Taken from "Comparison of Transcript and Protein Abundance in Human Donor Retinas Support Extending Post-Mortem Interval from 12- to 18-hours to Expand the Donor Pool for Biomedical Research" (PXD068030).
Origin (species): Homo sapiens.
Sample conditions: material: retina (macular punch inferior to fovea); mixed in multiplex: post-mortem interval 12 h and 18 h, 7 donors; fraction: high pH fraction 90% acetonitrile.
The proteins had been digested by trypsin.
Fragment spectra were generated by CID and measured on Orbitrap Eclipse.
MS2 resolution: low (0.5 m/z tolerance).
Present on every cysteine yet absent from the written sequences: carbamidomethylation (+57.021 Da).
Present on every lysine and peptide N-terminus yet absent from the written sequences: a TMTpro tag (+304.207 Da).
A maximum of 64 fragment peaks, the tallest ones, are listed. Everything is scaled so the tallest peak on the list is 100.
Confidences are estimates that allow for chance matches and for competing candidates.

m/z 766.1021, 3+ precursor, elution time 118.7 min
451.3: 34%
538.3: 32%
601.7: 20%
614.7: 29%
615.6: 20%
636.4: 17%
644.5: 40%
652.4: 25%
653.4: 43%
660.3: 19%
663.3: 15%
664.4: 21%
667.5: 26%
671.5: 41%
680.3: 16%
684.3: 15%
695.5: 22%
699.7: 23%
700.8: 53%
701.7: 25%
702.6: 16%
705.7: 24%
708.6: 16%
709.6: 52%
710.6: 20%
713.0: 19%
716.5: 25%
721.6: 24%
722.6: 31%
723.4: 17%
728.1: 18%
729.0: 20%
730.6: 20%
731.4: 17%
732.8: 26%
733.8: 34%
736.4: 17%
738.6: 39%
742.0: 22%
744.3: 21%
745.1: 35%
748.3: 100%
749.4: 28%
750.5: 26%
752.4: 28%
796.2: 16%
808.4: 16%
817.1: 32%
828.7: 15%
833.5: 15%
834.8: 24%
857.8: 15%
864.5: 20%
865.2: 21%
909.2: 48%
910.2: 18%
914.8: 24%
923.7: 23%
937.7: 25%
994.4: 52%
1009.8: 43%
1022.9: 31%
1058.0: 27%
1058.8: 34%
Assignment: AGSVPSLAAGLLFGSLAGLGAY 60%; another sequence or form 40%
Neutral mass: 2295.284 Da
Assignments:
451.3: 34% = unknown
538.3: 32% = unknown
601.7: 20% = unknown
614.7: 29% = unknown
615.6: 20% = unknown
636.4: 17% = unknown
644.5: 40% = unknown
652.4: 25% = unknown
653.4: 43% = unknown
660.3: 19% = unknown
663.3: 15% = unknown
664.4: 21% = y7
667.5: 26% = unknown
671.5: 41% = b12^2
680.3: 16% = unknown
684.3: 15% = unknown
695.5: 22% = unknown
699.7: 23% = unknown
700.8: 53% = unknown
701.7: 25% = unknown
702.6: 16% = unknown
705.7: 24% = unknown
708.6: 16% = unknown
709.6: 52% = unknown
710.6: 20% = unknown
713.0: 19% = unknown
716.5: 25% = b5
721.6: 24% = unknown
722.6: 31% = unknown
723.4: 17% = unknown
728.1: 18% = unknown
729.0: 20% = unknown
730.6: 20% = unknown
731.4: 17% = unknown
732.8: 26% = unknown
733.8: 34% = unknown
736.4: 17% = unknown
738.6: 39% = unknown
742.0: 22% = unknown
744.3: 21% = unknown
745.1: 35% = b13^2
748.3: 100% = unknown
749.4: 28% = unknown
750.5: 26% = unknown
752.4: 28% = unknown
796.2: 16% = unknown
808.4: 16% = y9
817.1: 32% = b15^2
828.7: 15% = unknown
833.5: 15% = unknown
834.8: 24% = unknown
857.8: 15% = unknown
864.5: 20% = unknown
865.2: 21% = unknown
909.2: 48% = b17^2
910.2: 18% = unknown
914.8: 24% = unknown
923.7: 23% = unknown
937.7: 25% = b18^2
994.4: 52% = b19^2
1009.8: 43% = unknown
1022.9: 31% = b20^2
1058.0: 27% = unknown
1058.8: 34% = unknown